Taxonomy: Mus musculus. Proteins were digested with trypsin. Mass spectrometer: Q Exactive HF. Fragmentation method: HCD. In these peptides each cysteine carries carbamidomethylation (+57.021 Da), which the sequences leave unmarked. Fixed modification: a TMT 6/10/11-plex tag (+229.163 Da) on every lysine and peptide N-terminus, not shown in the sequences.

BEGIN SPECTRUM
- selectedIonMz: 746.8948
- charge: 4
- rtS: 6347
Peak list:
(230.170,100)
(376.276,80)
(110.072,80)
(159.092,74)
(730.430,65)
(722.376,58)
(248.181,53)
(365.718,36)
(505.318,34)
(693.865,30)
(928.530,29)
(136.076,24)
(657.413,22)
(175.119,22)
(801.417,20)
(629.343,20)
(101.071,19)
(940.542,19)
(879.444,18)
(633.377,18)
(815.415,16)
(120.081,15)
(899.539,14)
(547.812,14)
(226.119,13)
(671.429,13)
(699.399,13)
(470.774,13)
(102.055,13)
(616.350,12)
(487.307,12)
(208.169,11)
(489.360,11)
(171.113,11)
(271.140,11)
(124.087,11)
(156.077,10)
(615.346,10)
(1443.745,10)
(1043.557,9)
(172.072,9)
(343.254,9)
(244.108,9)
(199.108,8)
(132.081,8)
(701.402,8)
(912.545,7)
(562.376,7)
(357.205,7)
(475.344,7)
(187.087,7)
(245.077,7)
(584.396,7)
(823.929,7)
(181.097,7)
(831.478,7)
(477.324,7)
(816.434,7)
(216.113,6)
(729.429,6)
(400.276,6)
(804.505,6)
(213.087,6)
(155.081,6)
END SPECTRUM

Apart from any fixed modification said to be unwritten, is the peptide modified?
None.

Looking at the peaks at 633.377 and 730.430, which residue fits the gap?
A residue mass of 97.053, that of proline (P), matches the observed gap of 97.053.

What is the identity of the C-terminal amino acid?
K, lysine.

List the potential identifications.
1. TRPDLQPGYEGWQAIDPTPQEK, confident, 99%

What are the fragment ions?
whole tag 230.170, y1 376.276, W immonium 159.092, y4 730.430, b11++ 722.376, y4++ 365.718, y2 505.318, b10++ 693.865, y6 928.530, Y immonium 136.076, b9++ 629.343, Q immonium 101.071, b6 940.542, b13++ 879.444, y3 633.377, b12++ 815.415, b8++ 547.812, QP internal 226.119, b4 699.399, b6++ 470.774, E immonium 102.055, y3-NH3 616.350, y2-H2O 487.307, PT-CO internal 171.113, b11 1443.745, y7 1043.557, GW internal 244.108, PT internal 199.108, a6 912.545, y4-NH3++ 357.205, PT-H2O internal 181.097, y5 831.478, GW-CO internal 216.113, PD internal 213.087, PG internal 155.081

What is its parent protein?
Protein-glutamine gamma-glutamyltransferase 2 (Tgm2, P21981), residues 343 to 364.

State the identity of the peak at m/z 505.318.
m/z 505.318 is due to y2, that is, the last 2 residues (EK), charge 1+.

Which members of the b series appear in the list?
b4, b6, b8, b9, b10, b11, b12 and b13.